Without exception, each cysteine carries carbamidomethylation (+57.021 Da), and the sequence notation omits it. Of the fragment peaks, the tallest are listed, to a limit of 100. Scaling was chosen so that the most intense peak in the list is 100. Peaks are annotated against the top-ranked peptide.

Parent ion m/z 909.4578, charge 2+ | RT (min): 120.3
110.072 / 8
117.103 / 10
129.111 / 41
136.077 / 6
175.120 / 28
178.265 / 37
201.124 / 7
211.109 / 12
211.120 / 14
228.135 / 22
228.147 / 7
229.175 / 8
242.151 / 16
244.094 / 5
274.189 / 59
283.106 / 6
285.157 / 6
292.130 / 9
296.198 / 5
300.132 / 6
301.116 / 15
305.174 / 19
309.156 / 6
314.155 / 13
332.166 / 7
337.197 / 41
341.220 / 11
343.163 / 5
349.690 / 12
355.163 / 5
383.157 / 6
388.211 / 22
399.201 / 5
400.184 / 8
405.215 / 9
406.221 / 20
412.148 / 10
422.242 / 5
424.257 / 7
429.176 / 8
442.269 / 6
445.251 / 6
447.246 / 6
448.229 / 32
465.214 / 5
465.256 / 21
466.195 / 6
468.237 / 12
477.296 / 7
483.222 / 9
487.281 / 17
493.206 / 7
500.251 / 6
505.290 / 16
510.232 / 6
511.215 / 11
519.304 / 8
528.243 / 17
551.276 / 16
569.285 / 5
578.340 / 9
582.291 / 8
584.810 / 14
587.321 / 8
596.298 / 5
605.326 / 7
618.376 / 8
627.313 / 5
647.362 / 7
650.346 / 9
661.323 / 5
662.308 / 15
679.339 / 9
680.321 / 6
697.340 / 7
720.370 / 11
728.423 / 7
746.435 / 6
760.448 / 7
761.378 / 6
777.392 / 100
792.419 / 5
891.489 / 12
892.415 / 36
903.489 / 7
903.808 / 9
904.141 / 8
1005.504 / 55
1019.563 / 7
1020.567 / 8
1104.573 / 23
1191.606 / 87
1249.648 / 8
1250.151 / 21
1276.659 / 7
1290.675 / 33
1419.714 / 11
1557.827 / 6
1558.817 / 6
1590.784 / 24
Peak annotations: 175.120 is y1 +R; 274.189 is y2 +V; 720.370 is y6; 777.392 is y7 +G; 892.415 is y8 +D; 1005.504 is y9 +L; 1104.573 is y10 +V; 1191.606 is y11 +S; 1290.675 is y12 +V; 1419.714 is y13 +E; 1590.784 is y15 +GN; 228.135 is b2 +VQ; 285.157 is b3 +G; 399.201 is b4 +N; 528.243 is b5 +E; 627.313 is b6 +V; 211.109 is b2-NH3; 510.232 is b5-H2O; 511.215 is b5-NH3; 500.251 is a5; 244.094 is internal NE; 283.106 is internal GNE-H2O; 300.132 is internal QGN; 301.116 is internal GNE; 343.163 is internal NEV; 400.184 is internal GNEV; 429.176 is internal QGNE; 136.077 is immonium Y
Possible peptides:
1. VQGNEVSVLDGPYADVR (0.99)
PTMs: none | Calculated mass: 1816.8955 Da | Error: +3.0 ppm | Order taken from the database: V1-Q2, P12-D15

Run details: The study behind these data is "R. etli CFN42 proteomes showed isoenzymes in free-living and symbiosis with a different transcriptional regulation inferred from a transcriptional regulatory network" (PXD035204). The biological material was derived from Rhizobium etli CFN 42. Recorded for this sample: strain: CFN42; material: bacteroids from root nodules; setting: symbiosis with Phaseolus vulgaris; time: 18 days post-inoculation. The peptides come from proteins digested with trypsin. MS2 spectra: HCD, acquired on LTQ.